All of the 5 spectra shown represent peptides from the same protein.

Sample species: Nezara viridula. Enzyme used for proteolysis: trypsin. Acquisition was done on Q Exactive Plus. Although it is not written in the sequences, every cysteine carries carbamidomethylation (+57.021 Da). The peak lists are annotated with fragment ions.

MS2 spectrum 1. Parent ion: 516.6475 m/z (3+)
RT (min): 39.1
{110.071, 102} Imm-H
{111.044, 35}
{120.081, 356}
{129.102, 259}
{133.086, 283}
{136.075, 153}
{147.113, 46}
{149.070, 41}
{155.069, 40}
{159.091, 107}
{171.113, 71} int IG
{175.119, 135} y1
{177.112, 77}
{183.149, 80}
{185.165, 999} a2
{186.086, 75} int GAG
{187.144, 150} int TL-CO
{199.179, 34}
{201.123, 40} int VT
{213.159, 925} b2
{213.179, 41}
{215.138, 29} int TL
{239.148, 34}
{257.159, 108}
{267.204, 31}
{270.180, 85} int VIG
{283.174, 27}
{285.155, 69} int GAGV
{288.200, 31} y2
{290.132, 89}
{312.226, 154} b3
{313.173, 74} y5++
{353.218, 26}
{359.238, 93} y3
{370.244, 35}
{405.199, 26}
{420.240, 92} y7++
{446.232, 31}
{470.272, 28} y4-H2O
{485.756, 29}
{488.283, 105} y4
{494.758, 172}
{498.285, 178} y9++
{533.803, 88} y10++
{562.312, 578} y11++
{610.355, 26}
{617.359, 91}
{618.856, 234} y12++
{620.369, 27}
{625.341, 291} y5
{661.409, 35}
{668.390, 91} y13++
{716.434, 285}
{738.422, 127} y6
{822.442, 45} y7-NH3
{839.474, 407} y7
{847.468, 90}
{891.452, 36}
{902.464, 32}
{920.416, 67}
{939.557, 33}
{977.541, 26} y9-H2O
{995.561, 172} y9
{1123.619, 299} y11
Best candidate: VLVIGAGVTLHEALR
Reliability: 0.99

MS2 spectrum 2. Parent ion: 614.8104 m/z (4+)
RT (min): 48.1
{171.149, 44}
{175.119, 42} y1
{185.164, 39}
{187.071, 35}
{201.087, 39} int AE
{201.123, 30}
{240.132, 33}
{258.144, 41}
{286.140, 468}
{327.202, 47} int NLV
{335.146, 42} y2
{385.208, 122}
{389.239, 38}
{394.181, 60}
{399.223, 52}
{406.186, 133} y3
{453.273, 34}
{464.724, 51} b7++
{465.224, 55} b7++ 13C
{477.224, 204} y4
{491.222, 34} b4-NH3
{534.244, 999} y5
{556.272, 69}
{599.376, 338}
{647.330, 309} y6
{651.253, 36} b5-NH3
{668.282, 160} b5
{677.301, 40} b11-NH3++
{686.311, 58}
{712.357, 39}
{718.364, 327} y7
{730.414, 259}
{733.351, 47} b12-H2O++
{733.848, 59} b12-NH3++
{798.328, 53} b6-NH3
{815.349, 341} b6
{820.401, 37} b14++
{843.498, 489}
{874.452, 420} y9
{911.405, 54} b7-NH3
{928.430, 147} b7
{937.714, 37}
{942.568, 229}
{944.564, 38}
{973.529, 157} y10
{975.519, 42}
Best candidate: QHIECFIAEQNLVGVAIGAACR
Reliability: 0.99
Likely interfering peptide: ADVVLMPLLEK (2+, m/z 614.35): 187.071 b2, 286.140 b3, 385.208 b4, 389.239 y3, 599.376 y5, 730.414 y6, 843.498 y7, 942.568 y8

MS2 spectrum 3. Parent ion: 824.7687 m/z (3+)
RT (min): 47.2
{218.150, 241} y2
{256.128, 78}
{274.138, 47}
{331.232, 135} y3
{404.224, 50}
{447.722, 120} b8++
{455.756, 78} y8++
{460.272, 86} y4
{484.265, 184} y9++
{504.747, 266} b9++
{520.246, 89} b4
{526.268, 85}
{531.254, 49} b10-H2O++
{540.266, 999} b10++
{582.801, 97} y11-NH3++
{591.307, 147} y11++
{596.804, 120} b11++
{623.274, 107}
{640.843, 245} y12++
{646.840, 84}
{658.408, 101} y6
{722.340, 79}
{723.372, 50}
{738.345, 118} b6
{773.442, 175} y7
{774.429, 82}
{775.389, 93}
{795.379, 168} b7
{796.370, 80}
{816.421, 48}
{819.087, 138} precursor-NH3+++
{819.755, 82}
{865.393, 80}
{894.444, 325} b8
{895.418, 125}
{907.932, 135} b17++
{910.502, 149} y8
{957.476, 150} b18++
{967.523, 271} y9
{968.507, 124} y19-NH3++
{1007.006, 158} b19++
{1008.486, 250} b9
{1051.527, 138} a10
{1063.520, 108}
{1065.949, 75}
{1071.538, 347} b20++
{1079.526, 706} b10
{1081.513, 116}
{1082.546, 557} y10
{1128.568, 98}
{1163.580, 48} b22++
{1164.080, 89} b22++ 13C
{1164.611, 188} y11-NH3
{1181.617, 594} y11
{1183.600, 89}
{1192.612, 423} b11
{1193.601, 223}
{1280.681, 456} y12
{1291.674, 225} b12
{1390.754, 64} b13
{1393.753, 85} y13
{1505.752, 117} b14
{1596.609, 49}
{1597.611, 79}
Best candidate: SRFEAFGVNAIVVDGHDVVELAK
Reliability: 0.99

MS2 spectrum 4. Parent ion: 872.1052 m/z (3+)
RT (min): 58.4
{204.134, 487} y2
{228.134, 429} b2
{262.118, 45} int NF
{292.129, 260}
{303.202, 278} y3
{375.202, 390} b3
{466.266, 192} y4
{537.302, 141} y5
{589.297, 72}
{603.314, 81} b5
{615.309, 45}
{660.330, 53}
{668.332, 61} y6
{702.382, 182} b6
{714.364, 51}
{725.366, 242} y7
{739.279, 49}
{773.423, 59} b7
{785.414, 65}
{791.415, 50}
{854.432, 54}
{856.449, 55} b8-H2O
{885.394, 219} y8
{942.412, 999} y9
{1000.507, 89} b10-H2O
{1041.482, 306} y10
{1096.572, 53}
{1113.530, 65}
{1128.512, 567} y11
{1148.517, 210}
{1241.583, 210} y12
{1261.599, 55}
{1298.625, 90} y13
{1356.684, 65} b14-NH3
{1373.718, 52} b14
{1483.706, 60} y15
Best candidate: LNFIDVATGSLGQGLSVGCGMAYVGK
Reliability: 0.99

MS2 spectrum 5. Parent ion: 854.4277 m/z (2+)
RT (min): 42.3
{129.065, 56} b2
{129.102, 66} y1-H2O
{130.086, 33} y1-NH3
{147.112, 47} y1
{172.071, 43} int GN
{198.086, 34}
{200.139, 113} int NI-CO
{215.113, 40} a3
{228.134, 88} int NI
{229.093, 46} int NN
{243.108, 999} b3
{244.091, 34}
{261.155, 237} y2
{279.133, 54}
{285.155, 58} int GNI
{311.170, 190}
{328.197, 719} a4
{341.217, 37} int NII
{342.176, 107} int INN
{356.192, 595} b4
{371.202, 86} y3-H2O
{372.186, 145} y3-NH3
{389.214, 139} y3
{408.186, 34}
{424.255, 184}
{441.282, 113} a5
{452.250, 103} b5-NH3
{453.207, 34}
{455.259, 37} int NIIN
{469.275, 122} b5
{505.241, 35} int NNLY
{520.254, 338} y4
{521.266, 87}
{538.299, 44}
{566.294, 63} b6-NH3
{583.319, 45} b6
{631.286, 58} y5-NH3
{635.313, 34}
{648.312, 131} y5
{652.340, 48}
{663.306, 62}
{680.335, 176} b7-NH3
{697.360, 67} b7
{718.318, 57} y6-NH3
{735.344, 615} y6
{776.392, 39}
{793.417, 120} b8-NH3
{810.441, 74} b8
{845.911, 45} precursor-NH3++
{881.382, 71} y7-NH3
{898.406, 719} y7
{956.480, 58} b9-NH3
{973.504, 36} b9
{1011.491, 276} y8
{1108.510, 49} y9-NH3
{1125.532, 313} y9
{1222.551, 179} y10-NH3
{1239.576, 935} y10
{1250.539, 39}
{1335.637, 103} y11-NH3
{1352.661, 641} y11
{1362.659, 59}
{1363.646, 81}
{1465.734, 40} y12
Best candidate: AGNIINNLYSQMQNK
Reliability: 0.99

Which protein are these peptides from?
transketolase (NEZAVI_LOCUS4462, A0A9P0EC84).

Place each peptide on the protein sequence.
LNFIDVATGSLGQGLSVGCGMAYVGK (111-136), SRFEAFGVNAIVVDGHDVVELAK (200-222), AGNIINNLYSQMQNK (265-279), QHIECFIAEQNLVGVAIGAACR (358-379), VLVIGAGVTLHEALR (503-517).

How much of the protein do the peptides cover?
The protein has 621 residues and they cover 101 of them (16%).